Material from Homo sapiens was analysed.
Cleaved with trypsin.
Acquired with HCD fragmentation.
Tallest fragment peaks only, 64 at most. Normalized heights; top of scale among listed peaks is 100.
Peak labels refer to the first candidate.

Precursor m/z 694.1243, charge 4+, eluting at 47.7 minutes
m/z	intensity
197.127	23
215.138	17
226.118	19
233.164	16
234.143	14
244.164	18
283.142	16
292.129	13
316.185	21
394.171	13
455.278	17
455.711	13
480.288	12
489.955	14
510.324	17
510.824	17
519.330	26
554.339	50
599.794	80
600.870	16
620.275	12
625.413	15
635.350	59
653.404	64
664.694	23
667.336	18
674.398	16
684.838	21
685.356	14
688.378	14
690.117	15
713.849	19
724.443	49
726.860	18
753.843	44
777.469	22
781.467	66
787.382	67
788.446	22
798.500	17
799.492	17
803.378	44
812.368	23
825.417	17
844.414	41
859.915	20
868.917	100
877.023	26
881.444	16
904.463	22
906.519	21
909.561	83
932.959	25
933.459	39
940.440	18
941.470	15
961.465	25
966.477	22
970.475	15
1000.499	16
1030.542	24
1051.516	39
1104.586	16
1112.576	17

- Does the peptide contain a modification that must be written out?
  Reportable modification: yes; carbamidomethylation on C22.

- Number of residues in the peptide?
  Residue count: 24.

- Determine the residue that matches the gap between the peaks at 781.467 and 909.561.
  Spacing 128.094 -> lysine (K), residue mass 128.095.

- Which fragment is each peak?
  y2 +SK	234.143
y3 +C[Carbamidomethyl]	394.171
y9	1051.516
y10^2+ +F	599.794
y12^2+ +ID	713.849
y13^2+ +F	787.382
y14^2+ +Y	868.917
y15^2+ +K	932.959
b5	554.339
b6 +V	653.404
b7 +A	724.443
b8 +G	781.467
b9 +K	909.561
b10^2+ +K	519.330
b11^2+ +Y	600.870
b12^2+ +F	674.398
b14^2+ +ID	788.446
y14-H2O^2+	859.915
b10-H2O^2+	510.324
b10-NH3^2+	510.824
a6	625.413
y15^2+ isotope	933.459

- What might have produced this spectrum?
  ARVQVVAGKKYFIDFVARETTC[Carbamidomethyl]SK - almost certain, 99%